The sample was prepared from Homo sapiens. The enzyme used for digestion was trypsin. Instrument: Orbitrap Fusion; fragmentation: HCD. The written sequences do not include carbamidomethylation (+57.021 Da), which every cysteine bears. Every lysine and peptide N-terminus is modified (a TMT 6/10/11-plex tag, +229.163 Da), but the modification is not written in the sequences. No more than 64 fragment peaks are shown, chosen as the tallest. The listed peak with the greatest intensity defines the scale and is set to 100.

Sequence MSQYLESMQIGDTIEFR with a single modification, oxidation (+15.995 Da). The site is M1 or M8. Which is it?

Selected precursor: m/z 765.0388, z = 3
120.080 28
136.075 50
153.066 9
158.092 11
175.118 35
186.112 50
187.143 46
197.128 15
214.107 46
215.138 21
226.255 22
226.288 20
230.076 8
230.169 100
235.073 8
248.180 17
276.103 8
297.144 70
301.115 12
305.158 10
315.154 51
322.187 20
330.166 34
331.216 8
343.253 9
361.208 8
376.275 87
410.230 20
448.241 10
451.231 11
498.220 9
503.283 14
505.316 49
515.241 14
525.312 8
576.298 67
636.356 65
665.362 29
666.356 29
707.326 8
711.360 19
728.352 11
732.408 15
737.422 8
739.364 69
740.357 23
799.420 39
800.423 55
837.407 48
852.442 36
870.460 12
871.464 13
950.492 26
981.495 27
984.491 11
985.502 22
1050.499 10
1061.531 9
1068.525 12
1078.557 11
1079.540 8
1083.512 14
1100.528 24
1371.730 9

Fits M8, not M1: b3 at 576.298, b4 at 739.364 and b5 at 852.442. The modification is located at M8, i.e. MSQYLESM[+15.9949]QIGDTIEFR.

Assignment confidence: 0.99
Annotation: 120.080 [immonium F] | 136.075 [immonium Y] | 158.092 [y1-NH3] | 175.118 [y1] | 230.169 [whole tag] | 305.158 [y2-NH3] | 322.187 [y2] | 330.166 [internal LES] | 361.208 [b1] | 448.241 [b2] | 451.231 [y3] | 576.298 [b3] | 665.362 [y5] | 739.364 [b4] | 837.407 [y7] | 852.442 [b5] | 950.492 [y8] | 981.495 [b6] | 1050.499 [b7-H2O] | 1061.531 [y9-NH3] | 1068.525 [b7] | 1078.557 [y9]